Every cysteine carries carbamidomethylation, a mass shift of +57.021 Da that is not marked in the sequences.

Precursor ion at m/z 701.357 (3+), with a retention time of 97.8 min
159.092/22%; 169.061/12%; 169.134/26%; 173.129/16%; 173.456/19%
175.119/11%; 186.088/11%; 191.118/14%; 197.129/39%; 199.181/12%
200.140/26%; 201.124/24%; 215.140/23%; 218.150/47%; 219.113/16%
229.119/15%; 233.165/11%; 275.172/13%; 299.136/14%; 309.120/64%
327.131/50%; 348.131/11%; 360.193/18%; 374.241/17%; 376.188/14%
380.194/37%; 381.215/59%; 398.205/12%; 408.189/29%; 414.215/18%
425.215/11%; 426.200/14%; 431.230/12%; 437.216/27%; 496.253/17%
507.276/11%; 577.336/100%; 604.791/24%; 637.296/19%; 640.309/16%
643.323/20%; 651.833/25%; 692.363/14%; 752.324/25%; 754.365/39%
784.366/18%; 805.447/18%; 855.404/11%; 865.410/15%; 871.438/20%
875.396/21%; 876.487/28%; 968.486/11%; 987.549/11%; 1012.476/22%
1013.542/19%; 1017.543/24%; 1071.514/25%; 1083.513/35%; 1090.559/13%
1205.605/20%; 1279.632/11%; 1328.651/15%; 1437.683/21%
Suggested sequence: QGGTVAFIDAEHALDPVYAK (0.90)
Molecular formula: C95H144N24O30 | Monoisotopic mass: 2101.0480 Da | Share of listed intensity explained: 56% | Bond coverage: 9 of 19 | Taxon: Fusobacterium nucleatum | Precursor neutral mass: 2101.049 Da | Order taken from the database: Q1-G2, G3-I8, D9-E11, P16-V17, A19-K20
Explained peaks:
159.092/22% unassigned; 169.061/12% b2-NH3; 169.134/26% internal-PV-CO; 173.129/16% unassigned; 173.456/19% unassigned
175.119/11% unassigned; 186.088/11% b2; 191.118/14% internal-AF-CO; 197.129/39% internal-PV; 199.181/12% unassigned
200.140/26% y2-H2O; 201.124/24% y2-NH3; 215.140/23% unassigned; 218.150/47% y2; 219.113/16% internal-AF
229.119/15% internal-ID; 233.165/11% unassigned; 275.172/13% unassigned; 299.136/14% unassigned; 309.120/64% unassigned
327.131/50% b4-NH3; 348.131/11% unassigned; 360.193/18% internal-PVY; 374.241/17% unassigned; 376.188/14% internal-FID
380.194/37% unassigned; 381.215/59% y3; 398.205/12% unassigned; 408.189/29% unassigned; 414.215/18% unassigned
425.215/11% b5-H2O; 426.200/14% b5-NH3; 431.230/12% internal-PVYA; 437.216/27% internal-HALD; 496.253/17% b6-H2O
507.276/11% y9++; 577.336/100% y5; 604.791/24% b12-H2O++; 637.296/19% unassigned; 640.309/16% b13-H2O++
643.323/20% b7-H2O; 651.833/25% unassigned; 692.363/14% y6; 752.324/25% unassigned; 754.365/39% b15-H2O++
784.366/18% unassigned; 805.447/18% y7; 855.404/11% unassigned; 865.410/15% unassigned; 871.438/20% b9-H2O
875.396/21% unassigned; 876.487/28% y8; 968.486/11% unassigned; 987.549/11% unassigned; 1012.476/22% unassigned
1013.542/19% y9; 1017.543/24% unassigned; 1071.514/25% b11-H2O; 1083.513/35% unassigned; 1090.559/13% unassigned
1205.605/20% unassigned; 1279.632/11% unassigned; 1328.651/15% y12; 1437.683/21% unassigned

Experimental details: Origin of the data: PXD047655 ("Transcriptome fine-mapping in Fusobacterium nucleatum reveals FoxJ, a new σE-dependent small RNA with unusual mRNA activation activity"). Organism: Fusobacterium nucleatum subsp. nucleatum ATCC 23726. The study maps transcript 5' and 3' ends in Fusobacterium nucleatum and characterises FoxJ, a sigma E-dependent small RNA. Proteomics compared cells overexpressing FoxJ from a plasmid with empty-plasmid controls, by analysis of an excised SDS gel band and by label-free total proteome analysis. Sample details: strain: ATCC 23726; material: cells; genome: NZ_CP028109.1. The peptides come from proteins digested with trypsin. Fragment spectra were generated by HCD and measured on Orbitrap Fusion.